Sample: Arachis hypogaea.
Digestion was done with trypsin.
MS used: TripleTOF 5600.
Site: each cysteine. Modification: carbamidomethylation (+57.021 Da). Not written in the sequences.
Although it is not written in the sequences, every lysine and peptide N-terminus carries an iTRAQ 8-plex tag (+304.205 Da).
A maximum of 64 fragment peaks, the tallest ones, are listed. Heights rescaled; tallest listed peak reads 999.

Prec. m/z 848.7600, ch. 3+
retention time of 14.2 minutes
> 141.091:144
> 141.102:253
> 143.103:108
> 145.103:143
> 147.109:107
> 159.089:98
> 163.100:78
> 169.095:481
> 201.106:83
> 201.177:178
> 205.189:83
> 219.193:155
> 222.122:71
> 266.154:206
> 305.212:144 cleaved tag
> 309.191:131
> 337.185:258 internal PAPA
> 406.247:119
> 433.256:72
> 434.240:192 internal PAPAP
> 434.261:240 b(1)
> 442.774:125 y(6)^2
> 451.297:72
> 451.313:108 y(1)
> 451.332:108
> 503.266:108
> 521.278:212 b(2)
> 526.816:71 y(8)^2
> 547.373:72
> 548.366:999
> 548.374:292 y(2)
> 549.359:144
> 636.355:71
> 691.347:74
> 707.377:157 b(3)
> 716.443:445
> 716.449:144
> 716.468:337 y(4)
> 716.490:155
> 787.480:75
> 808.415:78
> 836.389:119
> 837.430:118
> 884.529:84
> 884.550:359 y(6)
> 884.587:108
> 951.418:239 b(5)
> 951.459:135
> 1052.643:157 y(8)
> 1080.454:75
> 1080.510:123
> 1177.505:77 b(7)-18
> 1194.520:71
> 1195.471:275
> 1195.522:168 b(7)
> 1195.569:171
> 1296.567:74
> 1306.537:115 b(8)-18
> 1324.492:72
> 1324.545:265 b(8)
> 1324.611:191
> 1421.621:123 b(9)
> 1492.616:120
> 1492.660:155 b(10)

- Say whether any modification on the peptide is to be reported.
  No, none.

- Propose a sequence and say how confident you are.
  ESWEDEDEPAPAPAPAPK (confidence 99%)

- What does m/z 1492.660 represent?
  The peak at m/z 1492.660 belongs to b(10), i.e. the first 10 residues (ESWEDEDEPA), charge 1+.